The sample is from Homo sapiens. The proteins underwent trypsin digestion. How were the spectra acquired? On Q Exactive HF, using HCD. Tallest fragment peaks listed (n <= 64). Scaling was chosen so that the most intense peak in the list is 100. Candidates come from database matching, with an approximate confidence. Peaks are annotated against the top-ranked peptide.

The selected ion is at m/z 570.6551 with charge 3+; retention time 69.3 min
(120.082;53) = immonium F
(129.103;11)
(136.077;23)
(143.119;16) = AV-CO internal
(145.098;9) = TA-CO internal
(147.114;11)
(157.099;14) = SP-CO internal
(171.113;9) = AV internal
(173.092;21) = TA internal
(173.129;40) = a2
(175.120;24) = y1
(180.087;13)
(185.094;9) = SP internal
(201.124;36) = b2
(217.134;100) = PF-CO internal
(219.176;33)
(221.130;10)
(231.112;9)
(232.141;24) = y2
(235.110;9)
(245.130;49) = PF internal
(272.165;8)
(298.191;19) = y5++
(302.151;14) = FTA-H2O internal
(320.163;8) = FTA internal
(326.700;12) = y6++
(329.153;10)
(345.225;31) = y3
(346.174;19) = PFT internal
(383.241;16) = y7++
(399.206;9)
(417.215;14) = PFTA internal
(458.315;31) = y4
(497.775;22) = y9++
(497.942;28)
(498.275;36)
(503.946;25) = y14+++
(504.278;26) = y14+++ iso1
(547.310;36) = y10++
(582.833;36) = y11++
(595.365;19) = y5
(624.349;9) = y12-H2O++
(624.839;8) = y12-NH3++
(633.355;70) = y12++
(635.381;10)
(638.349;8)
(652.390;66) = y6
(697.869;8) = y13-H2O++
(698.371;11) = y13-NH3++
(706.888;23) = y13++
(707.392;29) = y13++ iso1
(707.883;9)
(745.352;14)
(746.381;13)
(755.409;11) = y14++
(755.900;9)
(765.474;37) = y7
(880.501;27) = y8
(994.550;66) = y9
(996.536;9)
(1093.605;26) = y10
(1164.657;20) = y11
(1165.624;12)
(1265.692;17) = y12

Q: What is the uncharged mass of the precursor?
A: Using (m/z − 1.00728) × 3, the mass is 1708.943 Da.

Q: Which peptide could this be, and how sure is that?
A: ISPFTAVNDLGHLLGR
Assignment confidence: almost certain